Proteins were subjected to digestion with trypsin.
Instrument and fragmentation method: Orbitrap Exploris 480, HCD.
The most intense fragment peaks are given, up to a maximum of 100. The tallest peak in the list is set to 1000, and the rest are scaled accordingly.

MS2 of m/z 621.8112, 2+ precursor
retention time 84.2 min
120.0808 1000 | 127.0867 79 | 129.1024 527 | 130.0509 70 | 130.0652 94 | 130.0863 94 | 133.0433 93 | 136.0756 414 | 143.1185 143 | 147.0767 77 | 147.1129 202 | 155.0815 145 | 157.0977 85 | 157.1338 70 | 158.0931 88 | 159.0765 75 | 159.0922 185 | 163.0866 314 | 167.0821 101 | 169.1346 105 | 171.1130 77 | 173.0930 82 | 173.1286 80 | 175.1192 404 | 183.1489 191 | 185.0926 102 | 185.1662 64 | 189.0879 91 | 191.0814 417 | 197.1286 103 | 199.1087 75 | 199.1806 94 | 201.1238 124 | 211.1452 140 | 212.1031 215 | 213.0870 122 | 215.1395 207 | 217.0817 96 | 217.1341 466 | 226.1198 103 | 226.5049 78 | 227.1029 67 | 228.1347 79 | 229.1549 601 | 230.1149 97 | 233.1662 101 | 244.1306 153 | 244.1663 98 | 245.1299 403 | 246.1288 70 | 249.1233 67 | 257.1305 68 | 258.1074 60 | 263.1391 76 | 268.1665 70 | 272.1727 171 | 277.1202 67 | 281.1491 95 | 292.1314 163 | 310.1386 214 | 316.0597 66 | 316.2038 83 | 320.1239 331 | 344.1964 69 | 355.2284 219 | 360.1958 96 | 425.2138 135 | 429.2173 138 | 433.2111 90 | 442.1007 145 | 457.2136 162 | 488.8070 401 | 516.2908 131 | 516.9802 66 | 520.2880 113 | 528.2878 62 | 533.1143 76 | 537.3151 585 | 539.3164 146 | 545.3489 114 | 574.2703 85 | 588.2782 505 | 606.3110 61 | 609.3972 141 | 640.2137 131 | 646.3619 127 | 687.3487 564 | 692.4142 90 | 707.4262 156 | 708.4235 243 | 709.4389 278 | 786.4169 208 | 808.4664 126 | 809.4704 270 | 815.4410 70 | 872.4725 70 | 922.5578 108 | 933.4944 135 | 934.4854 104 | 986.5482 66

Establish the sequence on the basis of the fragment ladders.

The neutral mass is 1241.608 Da for the 2+ precursor at m/z 621.8112.

y ions read from the C-terminal end; the starting point is water plus a proton (19.018):
y1 175.1192: +156.1014 = R
y3 425.2138: +250.0946 = a gap that may be S + Y (this step gives no order)
y4 588.2782: +163.0644 = Y
y5 687.3487: +99.0705 = V
y6 786.4169: +99.0682 = V
y7 933.4944: +147.0775 = F
What remains between the final y ion and the whole peptide (MH+)? 309.12 = a gap that this step does not resolve

Here is the b series, read from the N-terminus and starting from a proton (1.007):
b2 213.0870: +212.0797 = a gap that may be D + P (this step gives no order)
b3 310.1386: +97.0516 = P
b4 457.2136: +147.0750 = F

So far the sequence reads <212.0797>PFVVY<250.0946>R, with masses in place of the unread parts.

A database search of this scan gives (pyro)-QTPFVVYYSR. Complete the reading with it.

(pyro)-QT weighs 212.080, for the gap of 212.0797.
YS weighs 250.095, for the gap of 250.0946.
Whole peptide: calculated 1241.608 Da, measured 1241.608.

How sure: almost certain
Peaks accounted for: 120.0808: immonium F | 136.0756: immonium Y | 158.0931: y1-17 | 175.1192: y1 | 185.0926: a2 | 213.0870: b2 | 292.1314: b3-18 | 310.1386: b3 | 344.1964: int. PFV | 425.2138: y3 | 429.2173: a4 | 457.2136: b4 | 588.2782: y4 | 687.3487: y5 | 786.4169: y6 | 933.4944: y7